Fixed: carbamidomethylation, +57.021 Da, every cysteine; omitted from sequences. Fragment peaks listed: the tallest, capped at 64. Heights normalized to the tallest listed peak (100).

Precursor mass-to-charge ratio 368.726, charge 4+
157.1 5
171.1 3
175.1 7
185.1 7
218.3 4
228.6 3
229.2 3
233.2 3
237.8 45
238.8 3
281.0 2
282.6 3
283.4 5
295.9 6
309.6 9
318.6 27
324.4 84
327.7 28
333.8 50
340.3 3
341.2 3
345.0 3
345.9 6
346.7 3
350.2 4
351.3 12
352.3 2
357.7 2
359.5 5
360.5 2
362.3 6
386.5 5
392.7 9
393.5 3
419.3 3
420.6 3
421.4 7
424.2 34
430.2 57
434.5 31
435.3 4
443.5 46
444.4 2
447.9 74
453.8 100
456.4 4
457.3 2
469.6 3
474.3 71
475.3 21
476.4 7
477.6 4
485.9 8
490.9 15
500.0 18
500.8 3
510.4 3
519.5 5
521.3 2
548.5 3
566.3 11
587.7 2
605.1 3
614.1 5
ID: LALHVLHTLPMVK
Certainty: 99%
Other contenders: nothing close
Explained intensity: 60%
Neutral mass: 1470.875 Da
Stretches of unproven order: L3-L6, P10-K13
Identified fragments: 453.8 (y12+++), 324.4 (b6++), 474.3 (y4), 430.2 (y11+++), 333.8 (b9+++), 443.5 (b8++), 237.8 (y4++), 434.5 (b8-H2O++), 475.3 (y4 isotope), 500.0 (b9++), 490.9 (b9-H2O++), 392.7 (b7++), 185.1 (b2)

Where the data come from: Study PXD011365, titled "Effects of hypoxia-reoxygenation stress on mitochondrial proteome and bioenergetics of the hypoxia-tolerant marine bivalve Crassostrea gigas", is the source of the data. The sample analysed here came from Magallana gigas. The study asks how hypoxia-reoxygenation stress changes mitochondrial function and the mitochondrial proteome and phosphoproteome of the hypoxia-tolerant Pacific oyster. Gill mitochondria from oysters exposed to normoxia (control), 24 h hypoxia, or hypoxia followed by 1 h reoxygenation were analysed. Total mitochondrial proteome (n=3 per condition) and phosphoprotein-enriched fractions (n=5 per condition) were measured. Recorded for this sample: material: gill mitochondria; extract: phosphoprotein-enriched mitochondrial proteins. Protease for the digest: trypsin. Fragment tolerance: 0.5 m/z.